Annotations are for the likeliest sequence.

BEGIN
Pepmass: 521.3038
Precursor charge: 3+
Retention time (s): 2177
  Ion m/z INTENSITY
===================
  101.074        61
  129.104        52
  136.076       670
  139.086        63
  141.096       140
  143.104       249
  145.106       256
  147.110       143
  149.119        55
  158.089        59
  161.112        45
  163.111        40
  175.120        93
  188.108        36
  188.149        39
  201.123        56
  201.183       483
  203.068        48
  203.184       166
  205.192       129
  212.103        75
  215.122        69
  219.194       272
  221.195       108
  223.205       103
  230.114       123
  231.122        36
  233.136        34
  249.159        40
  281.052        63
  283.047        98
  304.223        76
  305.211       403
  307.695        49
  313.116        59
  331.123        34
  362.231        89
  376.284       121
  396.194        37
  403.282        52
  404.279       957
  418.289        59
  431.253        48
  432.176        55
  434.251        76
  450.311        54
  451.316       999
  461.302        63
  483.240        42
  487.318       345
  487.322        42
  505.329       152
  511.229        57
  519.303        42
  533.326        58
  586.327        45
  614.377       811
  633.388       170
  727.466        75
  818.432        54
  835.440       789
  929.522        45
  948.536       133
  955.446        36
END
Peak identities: {"451.32": "y1 +K(+304.21)", "614.38": "y2 +Y", "307.70": "y2++", "727.47": "y3 +L", "929.52": "y5 +SD", "404.28": "b1 +(+304.21)-V", "505.33": "b2 +T", "633.39": "b3 +Q", "835.44": "b5 +SD", "948.54": "b6 +L", "487.32": "b2-H2O", "818.43": "b5-NH3", "376.28": "a1", "212.10": "TQ-H2O internal", "230.11": "TQ internal", "313.12": "QSD-H2O internal", "331.12": "QSD internal", "136.08": "imm(Y)", "305.21": "intact tag"}
Candidate: (+304.21)-VTQSDLYK(+304.21) (confident, 99%)
Modifications: an iTRAQ 8-plex tag on the N-terminus and an iTRAQ 8-plex tag on K8
Elemental formula: C56[13C]14H116N16[15N]2O21
Monoisotopic mass: 1560.8973 Da
Explained intensity: 60%
Cleavages seen: 6 of 7
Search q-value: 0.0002
From protein: Tumor protein D54 (TPD52L2, O43399)
Taxon: Homo sapiens
Observed mass: 1560.890 Da

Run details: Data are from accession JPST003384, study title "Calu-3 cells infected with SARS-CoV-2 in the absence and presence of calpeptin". The sample under study is from Homo sapiens. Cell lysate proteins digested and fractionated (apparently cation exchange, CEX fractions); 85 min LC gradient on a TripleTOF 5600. The sample: strain: Calu-3; material: cells. Proteolytic enzyme: trypsin. Data acquired on TripleTOF 5600.